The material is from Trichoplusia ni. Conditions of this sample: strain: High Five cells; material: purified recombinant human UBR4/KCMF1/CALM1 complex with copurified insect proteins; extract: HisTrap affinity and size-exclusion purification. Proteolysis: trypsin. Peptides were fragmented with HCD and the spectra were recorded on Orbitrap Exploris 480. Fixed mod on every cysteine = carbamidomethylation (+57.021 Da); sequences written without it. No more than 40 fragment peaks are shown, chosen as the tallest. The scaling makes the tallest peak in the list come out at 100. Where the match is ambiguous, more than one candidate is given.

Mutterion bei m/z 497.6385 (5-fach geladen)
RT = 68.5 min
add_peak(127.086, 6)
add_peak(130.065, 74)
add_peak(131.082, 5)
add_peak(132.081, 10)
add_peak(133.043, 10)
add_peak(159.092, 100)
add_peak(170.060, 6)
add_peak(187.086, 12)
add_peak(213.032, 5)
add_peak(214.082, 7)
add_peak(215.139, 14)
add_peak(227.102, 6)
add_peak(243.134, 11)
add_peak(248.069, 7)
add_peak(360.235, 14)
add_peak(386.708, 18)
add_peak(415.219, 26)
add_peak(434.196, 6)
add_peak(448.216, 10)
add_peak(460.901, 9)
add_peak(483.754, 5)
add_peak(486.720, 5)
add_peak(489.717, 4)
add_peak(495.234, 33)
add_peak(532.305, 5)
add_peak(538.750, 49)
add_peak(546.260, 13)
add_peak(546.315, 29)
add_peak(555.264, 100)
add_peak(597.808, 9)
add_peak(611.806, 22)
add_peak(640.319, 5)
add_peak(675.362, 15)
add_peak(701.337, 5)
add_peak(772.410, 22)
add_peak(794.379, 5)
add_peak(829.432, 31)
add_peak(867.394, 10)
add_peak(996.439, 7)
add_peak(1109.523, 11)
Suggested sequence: LEEERHTVDLWSCGPEWGRK
Estimated confidence: 99%
Other possibilities: none in contention
Molecular formula: C108H162N32O34S
Monoisotopic mass: 2483.1652 Da
Matched intensity: 75%
Backbone bonds with an ion: 12 of 19
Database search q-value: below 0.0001
Organism: Trichoplusia ni
Observed mass: 2483.156 Da
Identified fragments:
  133.043 Imm-C(cam)
  159.092 Imm-W
  215.139 a2
  227.102 int(PE)
  243.134 b2
  248.069 int(SC)
  360.235 y3
  386.708 y6^2
  415.219 y7^2
  448.216 b7^2
  486.720 y8-NH3^2
  495.234 y8^2
  538.750 y9^2
  546.260 b9-H2O^2
  546.315 y4
  555.264 b9^2
  611.806 b10^2
  675.362 y5
  772.410 y6
  794.379 b6
  829.432 y7
  1109.523 b9